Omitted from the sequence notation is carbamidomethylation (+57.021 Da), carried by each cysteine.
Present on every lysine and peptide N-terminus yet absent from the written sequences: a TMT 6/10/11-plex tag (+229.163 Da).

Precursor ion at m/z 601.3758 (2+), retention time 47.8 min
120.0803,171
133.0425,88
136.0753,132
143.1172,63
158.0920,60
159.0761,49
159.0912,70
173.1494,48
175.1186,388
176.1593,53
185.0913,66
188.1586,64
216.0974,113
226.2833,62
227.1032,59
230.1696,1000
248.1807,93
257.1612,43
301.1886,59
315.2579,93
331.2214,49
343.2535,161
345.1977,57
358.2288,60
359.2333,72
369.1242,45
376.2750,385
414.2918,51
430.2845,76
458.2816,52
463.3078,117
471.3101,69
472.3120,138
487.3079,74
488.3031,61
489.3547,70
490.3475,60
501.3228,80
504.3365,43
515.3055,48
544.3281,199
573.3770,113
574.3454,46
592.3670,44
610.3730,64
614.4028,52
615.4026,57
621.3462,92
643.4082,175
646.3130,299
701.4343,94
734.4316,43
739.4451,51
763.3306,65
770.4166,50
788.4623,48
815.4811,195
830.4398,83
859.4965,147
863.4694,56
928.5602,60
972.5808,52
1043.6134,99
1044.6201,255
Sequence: IASLSNIVR (confidence 0.99)
Modified residues: only the fixed ones; Chemical formula: C50[13C]4H97N14[15N]O15; Mass error: -1.9 ppm; Explained intensity: 36%; Bond coverage: 8 of 8; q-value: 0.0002; Stretches of unproven order: none
Labelled peaks:
158.0920  y1-NH3
175.1186  y1
230.1696  intact tag
257.1612  y2-NH3
315.2579  a1
343.2535  b1
414.2918  b2
501.3228  b3
592.3670  precursor-H2O++
614.4028  b4
701.4343  b5
788.4623  y7
815.4811  b6
859.4965  y8
928.5602  b7

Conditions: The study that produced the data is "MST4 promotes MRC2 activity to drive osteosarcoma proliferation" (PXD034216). The specimen is from Homo sapiens. Sample details: strain: SaOS-2; material: osteosarcoma cells; tmt mix: MST4 overexpression and empty vector control, three replicates each. enzyme=trypsin. MS2 spectra: HCD, acquired on Orbitrap Fusion.